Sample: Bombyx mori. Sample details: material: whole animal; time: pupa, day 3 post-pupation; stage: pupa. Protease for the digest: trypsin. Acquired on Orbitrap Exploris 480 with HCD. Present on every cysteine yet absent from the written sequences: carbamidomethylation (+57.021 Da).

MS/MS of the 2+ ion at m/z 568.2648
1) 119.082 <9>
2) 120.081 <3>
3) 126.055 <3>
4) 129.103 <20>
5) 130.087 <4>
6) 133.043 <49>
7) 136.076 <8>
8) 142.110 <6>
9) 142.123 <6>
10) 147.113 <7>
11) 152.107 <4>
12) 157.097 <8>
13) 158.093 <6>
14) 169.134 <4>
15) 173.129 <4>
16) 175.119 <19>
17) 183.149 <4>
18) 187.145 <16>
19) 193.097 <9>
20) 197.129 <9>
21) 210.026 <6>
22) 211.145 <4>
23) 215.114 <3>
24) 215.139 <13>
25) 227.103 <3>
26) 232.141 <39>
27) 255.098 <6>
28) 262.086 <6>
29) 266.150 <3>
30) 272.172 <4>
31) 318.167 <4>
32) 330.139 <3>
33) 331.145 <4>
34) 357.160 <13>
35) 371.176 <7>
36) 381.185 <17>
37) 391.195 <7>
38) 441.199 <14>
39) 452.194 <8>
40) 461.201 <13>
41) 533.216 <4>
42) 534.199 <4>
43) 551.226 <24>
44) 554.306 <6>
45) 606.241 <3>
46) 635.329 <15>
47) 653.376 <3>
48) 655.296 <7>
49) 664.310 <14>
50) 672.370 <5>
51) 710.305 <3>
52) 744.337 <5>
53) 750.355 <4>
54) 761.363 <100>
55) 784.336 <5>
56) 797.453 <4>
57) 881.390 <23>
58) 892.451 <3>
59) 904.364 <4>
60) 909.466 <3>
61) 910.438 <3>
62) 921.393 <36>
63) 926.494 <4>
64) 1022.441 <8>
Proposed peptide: LTCPLCSER (confidence 98%)
Elemental formula: C45H78N14O16S2
Monoisotopic mass: 1134.5162 Da
Share of listed intensity explained: 59%
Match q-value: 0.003
Measured neutral mass: 1134.515 Da
Order not shown by the fragments: S7-E8
Ion assignments:
761.363 y6
133.043 C(cam) immonium
921.393 y7
551.226 y4
175.119 y1
381.185 y6^2
187.145 a2
664.310 y5
357.160 b3-H2O
461.201 y7^2
215.139 b2
197.129 b2-H2O
1022.441 y8
452.194 y7-H2O^2
391.195 y3
371.176 internal CPL
158.093 y1-NH3
262.086 internal TC
744.337 y6-NH3
211.145 internal PL
183.149 internal PL-CO
533.216 y4-H2O
534.199 y4-NH3
904.364 y7-NH3